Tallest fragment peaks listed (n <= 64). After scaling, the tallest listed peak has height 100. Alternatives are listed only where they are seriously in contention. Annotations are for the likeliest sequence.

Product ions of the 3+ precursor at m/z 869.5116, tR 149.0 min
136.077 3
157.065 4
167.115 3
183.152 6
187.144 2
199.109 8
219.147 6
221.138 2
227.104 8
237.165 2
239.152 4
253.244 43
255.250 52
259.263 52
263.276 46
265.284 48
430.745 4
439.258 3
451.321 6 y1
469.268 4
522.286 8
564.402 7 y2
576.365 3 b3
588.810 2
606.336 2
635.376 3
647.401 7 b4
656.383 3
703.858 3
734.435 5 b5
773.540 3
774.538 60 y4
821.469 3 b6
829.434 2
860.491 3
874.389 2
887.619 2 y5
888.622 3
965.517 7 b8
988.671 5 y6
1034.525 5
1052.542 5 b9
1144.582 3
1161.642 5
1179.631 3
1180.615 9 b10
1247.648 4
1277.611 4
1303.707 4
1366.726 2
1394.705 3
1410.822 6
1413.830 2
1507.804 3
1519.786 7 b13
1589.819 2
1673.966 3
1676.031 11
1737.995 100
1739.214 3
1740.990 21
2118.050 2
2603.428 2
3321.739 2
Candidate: [TMTpro]-ASLASSGSSQPELVTIPLIK[TMTpro]
Certainty: very strong
PTMs: a TMTpro tag on the N-terminus and a TMTpro tag on K20 | Formula: C104[13C]14H202N24[15N]4O36 | Calculated monoisotopic mass: 2605.5188 Da | Cleavages seen: 13 of 19 | Measured neutral mass: 2605.513 Da

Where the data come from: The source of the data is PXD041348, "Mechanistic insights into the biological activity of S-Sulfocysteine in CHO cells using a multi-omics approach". Material from Cricetulus griseus was analysed. The sample: run type: fraction series; strain: CHO-K1 GS; material: cells; extract: tryptic peptides, high pH reversed-phase fraction; fraction: fraction 4. Protease for the digest: trypsin. The instrument in this experiment was timsTOF Pro.